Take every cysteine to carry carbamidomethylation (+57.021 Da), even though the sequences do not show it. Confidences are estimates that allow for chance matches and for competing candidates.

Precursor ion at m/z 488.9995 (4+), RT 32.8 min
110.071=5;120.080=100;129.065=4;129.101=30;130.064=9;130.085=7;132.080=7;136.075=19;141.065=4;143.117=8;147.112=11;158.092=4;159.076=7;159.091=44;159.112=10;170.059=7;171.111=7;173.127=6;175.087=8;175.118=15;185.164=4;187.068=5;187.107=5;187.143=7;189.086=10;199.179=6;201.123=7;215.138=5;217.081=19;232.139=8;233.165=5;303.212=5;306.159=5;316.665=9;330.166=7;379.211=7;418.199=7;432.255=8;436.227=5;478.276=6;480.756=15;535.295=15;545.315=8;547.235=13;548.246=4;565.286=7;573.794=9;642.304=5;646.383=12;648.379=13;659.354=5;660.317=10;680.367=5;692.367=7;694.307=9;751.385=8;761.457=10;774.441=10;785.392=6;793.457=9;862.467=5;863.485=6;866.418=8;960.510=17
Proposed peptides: {"TDKDSLFWGEQTIERK": "99%"}
Mods: none | Elemental formula: C86H133N23O29 | Matched intensity: 56% | Bonds covered: 10 of 15 | Stretches of unproven order: T1-D2, K3-S5, G9-E10, T12-I13
Identified fragments:
120.08: imm. F
159.09: imm. W
129.10: y(1)-H2O+
217.08: b(2)+
960.51: y(8)+
480.76: y(8)++
547.24: b(5)+
646.38: y(5)+
147.11: y(1)+
660.32: b(6)+
774.44: y(6)+
189.09: a(2)+
573.79: y(9)++
432.26: y(3)+
379.21: y(6)-NH3++
187.14: internal TI-CO
201.12: internal SL
130.09: y(1)-NH3+
565.29: y(9)-NH3++
159.08: internal GE-CO
173.13: internal SL-CO
215.14: internal TI
187.07: internal GE
642.30: b(6)-H2O+
303.21: y(2)+

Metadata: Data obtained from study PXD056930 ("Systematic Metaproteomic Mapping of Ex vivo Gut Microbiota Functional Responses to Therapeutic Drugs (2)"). Recorded for this sample: organism: human gut metagenome; material: feces (ex vivo cultured gut microbiota). The proteins were cleaved with trypsin. Setup: Orbitrap Exploris 480, HCD.